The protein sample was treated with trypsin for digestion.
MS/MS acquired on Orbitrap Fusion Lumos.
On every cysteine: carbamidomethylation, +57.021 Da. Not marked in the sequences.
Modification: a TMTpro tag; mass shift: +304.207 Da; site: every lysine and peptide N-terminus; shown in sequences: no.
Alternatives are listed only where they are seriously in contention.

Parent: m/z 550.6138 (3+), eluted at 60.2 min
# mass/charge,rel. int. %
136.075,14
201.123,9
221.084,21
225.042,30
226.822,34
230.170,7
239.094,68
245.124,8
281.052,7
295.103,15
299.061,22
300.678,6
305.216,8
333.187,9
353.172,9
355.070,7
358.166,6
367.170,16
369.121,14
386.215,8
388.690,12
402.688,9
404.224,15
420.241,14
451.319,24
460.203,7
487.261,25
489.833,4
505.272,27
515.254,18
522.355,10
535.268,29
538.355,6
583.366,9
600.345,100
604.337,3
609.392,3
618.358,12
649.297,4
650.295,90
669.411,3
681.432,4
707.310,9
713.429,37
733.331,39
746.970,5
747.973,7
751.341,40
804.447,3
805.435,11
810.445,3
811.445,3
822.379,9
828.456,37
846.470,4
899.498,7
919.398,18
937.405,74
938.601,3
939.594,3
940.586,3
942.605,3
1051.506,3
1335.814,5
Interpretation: no confident match
Neutral mass: 1648.820 Da